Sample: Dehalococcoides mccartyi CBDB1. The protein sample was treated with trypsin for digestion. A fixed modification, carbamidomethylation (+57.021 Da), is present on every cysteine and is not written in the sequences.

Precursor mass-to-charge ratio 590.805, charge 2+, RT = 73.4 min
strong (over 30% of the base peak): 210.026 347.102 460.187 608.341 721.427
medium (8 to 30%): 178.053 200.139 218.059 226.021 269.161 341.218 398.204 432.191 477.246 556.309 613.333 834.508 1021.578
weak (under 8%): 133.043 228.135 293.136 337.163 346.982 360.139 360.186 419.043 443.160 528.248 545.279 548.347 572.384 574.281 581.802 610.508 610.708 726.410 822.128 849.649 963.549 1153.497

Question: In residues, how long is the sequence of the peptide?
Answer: 10 residues long.

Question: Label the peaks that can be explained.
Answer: 269.16 -> y2 | 398.20 -> y3 | 608.34 -> y5 | 721.43 -> y6 | 834.51 -> y7 | 963.55 -> y8 | 218.06 -> b2 | 347.10 -> b3 | 460.19 -> b4 | 133.04 -> a1 | 432.19 -> a4 | 581.80 -> precursor-H2O 2+ | 477.25 -> internal PIEH

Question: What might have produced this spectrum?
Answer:
  CGEIIPIEHL (prob. 0.99)

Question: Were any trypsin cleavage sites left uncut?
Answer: The peptide contains none.

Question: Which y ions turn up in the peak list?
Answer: y2, y3, y5, y6, y7 and y8.